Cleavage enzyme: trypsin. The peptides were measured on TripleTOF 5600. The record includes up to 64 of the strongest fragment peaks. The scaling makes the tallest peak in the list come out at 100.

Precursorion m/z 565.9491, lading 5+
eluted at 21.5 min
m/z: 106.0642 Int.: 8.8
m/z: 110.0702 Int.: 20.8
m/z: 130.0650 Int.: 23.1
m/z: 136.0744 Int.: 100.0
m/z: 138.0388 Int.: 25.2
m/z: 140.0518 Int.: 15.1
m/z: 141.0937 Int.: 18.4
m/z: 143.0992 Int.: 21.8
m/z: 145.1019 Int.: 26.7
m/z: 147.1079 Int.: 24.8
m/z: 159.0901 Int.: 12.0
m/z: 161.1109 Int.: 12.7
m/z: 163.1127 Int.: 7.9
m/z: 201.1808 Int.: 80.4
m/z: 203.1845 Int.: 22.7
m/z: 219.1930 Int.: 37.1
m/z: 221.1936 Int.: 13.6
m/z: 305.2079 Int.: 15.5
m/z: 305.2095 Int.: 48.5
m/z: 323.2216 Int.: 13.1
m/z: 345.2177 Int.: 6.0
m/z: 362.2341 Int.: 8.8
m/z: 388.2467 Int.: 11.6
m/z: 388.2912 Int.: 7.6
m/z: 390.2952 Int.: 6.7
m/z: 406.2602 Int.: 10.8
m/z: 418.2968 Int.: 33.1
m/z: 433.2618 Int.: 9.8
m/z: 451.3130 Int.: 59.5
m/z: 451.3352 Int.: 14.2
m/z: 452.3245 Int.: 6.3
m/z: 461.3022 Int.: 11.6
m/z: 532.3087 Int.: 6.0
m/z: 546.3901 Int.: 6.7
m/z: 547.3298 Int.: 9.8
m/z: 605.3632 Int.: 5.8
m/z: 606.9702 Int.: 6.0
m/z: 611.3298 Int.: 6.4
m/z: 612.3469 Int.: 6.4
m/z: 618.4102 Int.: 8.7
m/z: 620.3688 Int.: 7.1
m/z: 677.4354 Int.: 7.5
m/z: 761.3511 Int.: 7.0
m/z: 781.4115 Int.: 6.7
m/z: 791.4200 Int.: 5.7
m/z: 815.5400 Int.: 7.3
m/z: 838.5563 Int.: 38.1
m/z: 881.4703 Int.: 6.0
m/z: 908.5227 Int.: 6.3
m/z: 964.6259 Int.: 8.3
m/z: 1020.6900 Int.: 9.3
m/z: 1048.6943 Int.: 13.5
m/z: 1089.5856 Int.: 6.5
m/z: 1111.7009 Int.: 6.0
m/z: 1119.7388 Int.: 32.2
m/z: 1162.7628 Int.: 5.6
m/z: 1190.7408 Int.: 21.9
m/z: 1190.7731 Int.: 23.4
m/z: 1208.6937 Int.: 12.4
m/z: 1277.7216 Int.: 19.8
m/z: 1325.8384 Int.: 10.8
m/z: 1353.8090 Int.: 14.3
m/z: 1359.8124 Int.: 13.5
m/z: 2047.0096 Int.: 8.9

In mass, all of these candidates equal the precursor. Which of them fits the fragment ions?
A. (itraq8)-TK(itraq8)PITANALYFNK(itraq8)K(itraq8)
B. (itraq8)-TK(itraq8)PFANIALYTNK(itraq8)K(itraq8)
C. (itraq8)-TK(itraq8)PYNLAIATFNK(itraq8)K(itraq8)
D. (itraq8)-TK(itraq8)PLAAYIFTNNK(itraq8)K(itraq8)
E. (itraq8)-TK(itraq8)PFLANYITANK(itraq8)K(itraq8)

D, namely (itraq8)-TK(itraq8)PLAAYIFTNNK(itraq8)K(itraq8). b and y ions matched in the spectrum: 4 for A, 3 for B, 3 for C, 9 for D and 3 for E.

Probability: 99%
Labelled peaks:
136.0744 → immonium Y
305.2095 → whole tag
406.2602 → b1
451.3130 → y1
838.5563 → b2
1048.6943 → b4
1111.7009 → y4
1119.7388 → b5
1190.7731 → b6
1325.8384 → a7
1353.8090 → b7
1359.8124 → y6